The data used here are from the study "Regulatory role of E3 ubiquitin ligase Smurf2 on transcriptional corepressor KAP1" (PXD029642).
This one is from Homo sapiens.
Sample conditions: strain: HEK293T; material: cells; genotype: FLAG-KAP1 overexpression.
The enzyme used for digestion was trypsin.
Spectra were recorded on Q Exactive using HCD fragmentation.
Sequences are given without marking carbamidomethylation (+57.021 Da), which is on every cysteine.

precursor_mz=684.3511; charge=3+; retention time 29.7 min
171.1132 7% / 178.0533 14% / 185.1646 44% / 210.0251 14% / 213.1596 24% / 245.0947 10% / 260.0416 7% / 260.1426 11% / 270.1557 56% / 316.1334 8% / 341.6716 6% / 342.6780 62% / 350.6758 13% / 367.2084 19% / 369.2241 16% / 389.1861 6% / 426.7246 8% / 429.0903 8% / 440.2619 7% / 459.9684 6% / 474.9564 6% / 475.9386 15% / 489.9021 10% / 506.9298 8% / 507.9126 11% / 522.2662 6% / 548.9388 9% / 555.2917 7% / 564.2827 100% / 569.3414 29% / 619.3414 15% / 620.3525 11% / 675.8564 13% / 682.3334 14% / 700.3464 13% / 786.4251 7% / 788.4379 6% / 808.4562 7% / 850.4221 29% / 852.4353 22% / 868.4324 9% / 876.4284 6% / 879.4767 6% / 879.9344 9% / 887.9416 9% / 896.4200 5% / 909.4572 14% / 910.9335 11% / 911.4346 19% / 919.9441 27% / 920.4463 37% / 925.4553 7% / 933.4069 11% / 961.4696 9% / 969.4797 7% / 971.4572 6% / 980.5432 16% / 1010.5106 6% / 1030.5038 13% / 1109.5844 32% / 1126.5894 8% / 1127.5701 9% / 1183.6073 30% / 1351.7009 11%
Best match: unknown